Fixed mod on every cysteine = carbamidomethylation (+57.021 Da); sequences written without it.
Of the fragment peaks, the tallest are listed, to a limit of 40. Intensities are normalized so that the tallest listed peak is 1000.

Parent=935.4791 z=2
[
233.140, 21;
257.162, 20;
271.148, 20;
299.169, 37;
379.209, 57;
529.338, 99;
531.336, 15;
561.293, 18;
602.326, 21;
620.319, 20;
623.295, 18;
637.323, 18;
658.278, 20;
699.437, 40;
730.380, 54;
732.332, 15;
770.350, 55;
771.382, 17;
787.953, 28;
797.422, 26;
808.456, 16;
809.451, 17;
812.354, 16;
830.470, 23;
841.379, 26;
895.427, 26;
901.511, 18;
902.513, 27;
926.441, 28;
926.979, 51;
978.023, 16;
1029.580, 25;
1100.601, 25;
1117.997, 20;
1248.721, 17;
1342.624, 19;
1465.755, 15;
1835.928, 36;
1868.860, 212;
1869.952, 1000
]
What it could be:
- LHQEDFAQAMGLPATLK: 0.90
PTMs: none; Molecular formula: C83H132N22O25S; Calculated mass: 1868.9455 Da; Share of listed intensity explained: 64%; Backbone bonds with an ion: 7 of 16; From protein: HipA-related phosphatidylinositol 3/4-kinase (CCNA_02821, A0A0H3CA27); Location: 245-261; Species: Caulobacter vibrioides; Measured neutral mass: 1868.944 Da
Labelled peaks: precursor (1869.952); y5 (529.338); b3 (379.209); b6 (770.350); precursor-NH3(2+) (926.979); y7 (699.437); b7 (841.379); y10 (1029.580); y11 (1100.601); y8 (830.470); b2-H2O (233.140); y9 (901.511)

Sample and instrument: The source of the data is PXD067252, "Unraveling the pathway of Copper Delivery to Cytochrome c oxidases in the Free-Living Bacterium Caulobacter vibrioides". Organism(s): Caulobacter vibrioides NA1000. Experimental condition: strain: NA1000; material: whole cells. Proteins were cut into peptides with trypsin. Instrument | timsTOF Pro.